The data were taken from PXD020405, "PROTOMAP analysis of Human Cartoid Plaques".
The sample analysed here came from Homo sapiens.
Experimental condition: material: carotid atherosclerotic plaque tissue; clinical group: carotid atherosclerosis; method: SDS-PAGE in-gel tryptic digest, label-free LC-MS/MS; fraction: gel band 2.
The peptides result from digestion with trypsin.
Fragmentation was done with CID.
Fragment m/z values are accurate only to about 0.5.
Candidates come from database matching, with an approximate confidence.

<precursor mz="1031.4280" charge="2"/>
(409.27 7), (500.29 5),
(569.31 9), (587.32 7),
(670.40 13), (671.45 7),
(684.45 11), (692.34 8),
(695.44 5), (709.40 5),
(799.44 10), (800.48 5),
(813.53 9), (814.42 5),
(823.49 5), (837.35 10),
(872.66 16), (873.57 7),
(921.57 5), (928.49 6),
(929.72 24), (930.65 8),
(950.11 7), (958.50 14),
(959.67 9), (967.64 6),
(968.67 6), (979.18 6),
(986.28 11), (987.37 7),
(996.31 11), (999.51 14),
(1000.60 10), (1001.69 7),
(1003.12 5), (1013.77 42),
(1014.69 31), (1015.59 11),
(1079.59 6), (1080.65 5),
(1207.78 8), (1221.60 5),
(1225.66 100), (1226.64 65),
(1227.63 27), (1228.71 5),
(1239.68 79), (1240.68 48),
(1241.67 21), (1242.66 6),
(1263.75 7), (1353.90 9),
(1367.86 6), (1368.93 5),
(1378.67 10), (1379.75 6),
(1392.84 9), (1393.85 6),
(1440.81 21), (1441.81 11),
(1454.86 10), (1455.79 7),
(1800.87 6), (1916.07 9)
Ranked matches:
- GFNC[+57.0215]E[+14.0157]SKPEAEETC[+57.0215]FDK (toss-up)
- GFNC[+57.0215]ESKPE[+14.0157]AEETC[+57.0215]FDK (long shot)
- GFNC[+57.0215]ESK[+14.0157]PEAEETC[+57.0215]FDK (long shot)
The site of the modification is ambiguous.
Labelled peaks under the best match: y3 = 409.27, y4 = 569.31, y5 = 670.40, y6 = 799.44, y7 = 928.49, y8 = 999.51, y8^2 = 500.29, y10 = 1225.66, y12 = 1440.81, y14^2 = 872.66, y15^2 = 929.72, y16^2 = 1003.12, b6 = 709.40, b7 = 837.35, b11 = 1263.75, b12 = 1392.84, b15 = 1800.87, b16^2 = 958.50, b6-NH3 = 692.34, y6+i = 800.48, y8+i = 1000.60, y10+i = 1226.64, b12+i = 1393.85, y12+i = 1441.81